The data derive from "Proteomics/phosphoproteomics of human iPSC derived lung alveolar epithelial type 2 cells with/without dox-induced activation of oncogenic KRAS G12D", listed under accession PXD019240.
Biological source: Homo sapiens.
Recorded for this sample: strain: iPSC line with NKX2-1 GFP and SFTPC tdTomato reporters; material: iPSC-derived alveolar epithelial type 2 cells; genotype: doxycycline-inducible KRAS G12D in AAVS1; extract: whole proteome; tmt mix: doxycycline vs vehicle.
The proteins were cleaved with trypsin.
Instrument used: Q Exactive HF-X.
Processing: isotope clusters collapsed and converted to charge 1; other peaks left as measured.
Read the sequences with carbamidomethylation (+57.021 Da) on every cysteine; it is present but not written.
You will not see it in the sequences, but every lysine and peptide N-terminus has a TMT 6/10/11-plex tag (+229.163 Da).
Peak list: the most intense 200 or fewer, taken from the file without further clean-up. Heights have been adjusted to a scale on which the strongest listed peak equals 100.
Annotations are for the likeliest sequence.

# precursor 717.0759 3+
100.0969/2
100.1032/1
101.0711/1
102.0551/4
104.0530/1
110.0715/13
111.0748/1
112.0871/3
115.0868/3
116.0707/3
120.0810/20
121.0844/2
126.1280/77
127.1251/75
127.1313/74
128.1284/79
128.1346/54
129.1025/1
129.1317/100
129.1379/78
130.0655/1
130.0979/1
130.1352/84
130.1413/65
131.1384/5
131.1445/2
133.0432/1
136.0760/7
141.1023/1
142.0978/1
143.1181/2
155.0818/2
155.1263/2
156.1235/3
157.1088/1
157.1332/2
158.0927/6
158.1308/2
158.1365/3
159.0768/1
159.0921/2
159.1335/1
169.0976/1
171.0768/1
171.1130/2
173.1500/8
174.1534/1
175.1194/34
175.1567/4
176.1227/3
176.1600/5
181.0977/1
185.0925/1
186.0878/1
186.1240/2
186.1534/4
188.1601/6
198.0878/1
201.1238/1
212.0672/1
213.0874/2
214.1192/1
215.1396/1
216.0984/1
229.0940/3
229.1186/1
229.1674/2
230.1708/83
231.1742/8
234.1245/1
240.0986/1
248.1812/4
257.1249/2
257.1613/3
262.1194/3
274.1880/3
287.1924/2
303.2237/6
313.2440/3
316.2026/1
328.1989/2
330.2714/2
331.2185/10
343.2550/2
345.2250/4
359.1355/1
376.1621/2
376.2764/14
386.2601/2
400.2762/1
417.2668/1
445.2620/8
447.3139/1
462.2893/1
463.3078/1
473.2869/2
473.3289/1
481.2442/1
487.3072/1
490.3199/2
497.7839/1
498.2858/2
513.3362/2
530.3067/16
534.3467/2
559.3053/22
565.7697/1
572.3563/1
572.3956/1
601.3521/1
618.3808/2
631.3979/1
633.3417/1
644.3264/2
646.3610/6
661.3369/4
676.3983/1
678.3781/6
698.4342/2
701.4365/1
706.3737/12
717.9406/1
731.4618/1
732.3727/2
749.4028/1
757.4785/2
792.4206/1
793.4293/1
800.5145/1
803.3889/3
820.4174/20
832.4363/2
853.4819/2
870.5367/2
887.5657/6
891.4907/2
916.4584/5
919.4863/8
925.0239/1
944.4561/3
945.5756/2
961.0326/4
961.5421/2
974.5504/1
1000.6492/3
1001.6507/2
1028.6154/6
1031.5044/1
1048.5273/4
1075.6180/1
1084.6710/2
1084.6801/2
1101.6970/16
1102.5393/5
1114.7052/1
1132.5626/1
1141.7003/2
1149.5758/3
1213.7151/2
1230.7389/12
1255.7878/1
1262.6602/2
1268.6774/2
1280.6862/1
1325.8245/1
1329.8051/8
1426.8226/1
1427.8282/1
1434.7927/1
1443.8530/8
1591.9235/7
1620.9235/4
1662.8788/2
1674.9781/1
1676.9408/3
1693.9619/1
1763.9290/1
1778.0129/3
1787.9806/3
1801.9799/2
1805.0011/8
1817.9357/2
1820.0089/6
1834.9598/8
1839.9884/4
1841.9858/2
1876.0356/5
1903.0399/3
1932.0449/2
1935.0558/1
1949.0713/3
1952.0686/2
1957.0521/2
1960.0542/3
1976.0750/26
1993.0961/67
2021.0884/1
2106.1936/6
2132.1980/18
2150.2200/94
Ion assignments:
| m/z | ion |
|---|---|
| 101.0711 | Imm-Q |
| 102.0551 | Imm-E |
| 112.0871 | Imm-R-NH3 |
| 120.0810 | Imm-F |
| 121.0844 | Imm-F isotope |
| 126.1280 | reporter ion |
| 127.1251 | reporter ion |
| 127.1313 | reporter ion |
| 128.1284 | reporter ion |
| 128.1346 | reporter ion |
| 129.1317 | reporter ion |
| 129.1379 | reporter ion |
| 130.1352 | reporter ion |
| 130.1413 | reporter ion |
| 131.1384 | reporter ion |
| 131.1445 | reporter ion |
| 157.1088 | y1-H2O |
| 158.0927 | y1-NH3 |
| 175.1194 | y1 |
| 176.1227 | y1 isotope |
| 230.1708 | intact tag |
| 231.1742 | intact tag isotope |
| 257.1249 | int. GQA |
| 257.1613 | y2-NH3 |
| 274.1880 | y2 |
| 303.2237 | a1 |
| 328.1989 | y3-NH3 |
| 331.2185 | b1 |
| 345.2250 | y3 |
| 376.1621 | int. NNF |
| 417.2668 | a2 |
| 445.2620 | b2 |
| 473.2869 | y4 |
| 530.3067 | y5 |
| 559.3053 | b3 |
| 572.3956 | int. TLK |
| 678.3781 | a4 |
| 701.4365 | int. ETLK |
| 706.3737 | b4 |
| 792.4206 | a5 |
| 793.4293 | a5 isotope |
| 803.3889 | b5-NH3 |
| 820.4174 | b5 |
| 870.5367 | y6-NH3 |
| 887.5657 | y6 |
| 891.4907 | a6 |
| 919.4863 | b6 |
| 1000.6492 | y7 |
| 1001.6507 | y7 isotope |
| 1031.5044 | b7-NH3 |
| 1048.5273 | b7 |
| 1084.6710 | y8-NH3 |
| 1101.6970 | y8 |
| 1149.5758 | b8 |
| 1213.7151 | y9-NH3 |
| 1230.7389 | y9 |
| 1262.6602 | b9 |
| 1329.8051 | y10 |
| 1426.8226 | y11-NH3 |
| 1427.8282 | y11-NH3 isotope |
| 1443.8530 | y11 |
| 1676.9408 | b11 |
| 1787.9806 | b12-NH3 |
| 1801.9799 | y14-NH3 |
| 1805.0011 | b12 |
| 1876.0356 | b13 |
Candidate: TNNFNVETLKGQAVR
Match confidence: confident
Formula: C88[13C]8H159N25[15N]2O28 | Precursor mass error: +0.1 ppm | Matched intensity: 68% | Order taken from the database: none